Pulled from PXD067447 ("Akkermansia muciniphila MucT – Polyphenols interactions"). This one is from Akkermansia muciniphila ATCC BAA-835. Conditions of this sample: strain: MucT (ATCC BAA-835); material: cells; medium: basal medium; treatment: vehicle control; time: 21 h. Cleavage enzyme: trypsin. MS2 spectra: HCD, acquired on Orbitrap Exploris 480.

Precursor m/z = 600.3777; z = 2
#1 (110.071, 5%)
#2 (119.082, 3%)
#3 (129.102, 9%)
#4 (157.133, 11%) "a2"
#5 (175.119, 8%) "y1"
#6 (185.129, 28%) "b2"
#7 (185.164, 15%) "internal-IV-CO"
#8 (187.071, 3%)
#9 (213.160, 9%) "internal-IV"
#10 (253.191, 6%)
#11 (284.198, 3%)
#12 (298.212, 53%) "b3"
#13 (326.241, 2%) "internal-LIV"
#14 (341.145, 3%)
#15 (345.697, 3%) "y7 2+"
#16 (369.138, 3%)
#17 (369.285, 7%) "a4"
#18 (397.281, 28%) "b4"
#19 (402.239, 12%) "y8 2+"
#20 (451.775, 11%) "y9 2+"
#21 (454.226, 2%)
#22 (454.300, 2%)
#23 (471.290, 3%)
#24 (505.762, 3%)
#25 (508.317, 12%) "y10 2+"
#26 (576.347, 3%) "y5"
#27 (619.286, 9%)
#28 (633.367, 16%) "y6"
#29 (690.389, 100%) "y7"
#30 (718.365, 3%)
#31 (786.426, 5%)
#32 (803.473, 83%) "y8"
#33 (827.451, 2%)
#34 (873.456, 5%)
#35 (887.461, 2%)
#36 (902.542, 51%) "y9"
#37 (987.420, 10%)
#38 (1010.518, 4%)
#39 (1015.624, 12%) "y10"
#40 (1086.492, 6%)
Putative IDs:
1. ALIVIGGSSVKR, near certain
Mods: none | Molecular formula: C53H98N16O15 | Mass error: +0.9 ppm | Matched intensity: 83% | Bonds covered: 7 of 11 | Source protein: Iron-containing alcohol dehydrogenase (Amuc_1911, B2UNK9) | Measured neutral mass: 1198.741 Da | Order taken from the database: A1-L2, S8-K11